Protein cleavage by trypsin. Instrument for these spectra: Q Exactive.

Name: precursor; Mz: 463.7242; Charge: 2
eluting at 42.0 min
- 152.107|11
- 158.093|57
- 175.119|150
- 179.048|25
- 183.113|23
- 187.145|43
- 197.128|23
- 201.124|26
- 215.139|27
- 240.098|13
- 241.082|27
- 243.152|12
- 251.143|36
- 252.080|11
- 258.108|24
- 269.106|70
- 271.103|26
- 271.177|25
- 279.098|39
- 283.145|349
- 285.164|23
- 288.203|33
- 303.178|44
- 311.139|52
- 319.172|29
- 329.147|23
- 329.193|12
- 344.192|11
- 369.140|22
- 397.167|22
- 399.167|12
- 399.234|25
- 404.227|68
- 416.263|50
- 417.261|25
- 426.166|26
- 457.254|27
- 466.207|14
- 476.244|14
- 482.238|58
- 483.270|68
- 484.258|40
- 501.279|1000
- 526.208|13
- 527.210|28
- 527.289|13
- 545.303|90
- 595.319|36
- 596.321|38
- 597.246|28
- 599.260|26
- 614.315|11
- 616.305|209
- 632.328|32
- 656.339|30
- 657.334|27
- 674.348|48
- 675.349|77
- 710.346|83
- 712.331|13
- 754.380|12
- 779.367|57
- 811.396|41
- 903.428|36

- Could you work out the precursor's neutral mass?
  That works out to 925.434 Da: (m/z − 1.00728) × 2.

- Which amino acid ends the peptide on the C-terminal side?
  R, that is, arginine.

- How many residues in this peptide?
  Number of residues: 8.

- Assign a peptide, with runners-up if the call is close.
  FYDPTAGR [near certain]

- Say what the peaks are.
  175.119,y1
303.178,y3
404.227,y4
501.279,y5
251.143,y5++
616.305,y6
779.367,y7
311.139,b2
426.166,b3
158.093,y1-NH3
483.270,y5-H2O
283.145,a2
279.098,internal-YD

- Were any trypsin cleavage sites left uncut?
  No.

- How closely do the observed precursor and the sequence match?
  By calculation the m/z is 463.7220, which means an error of +4.8 ppm.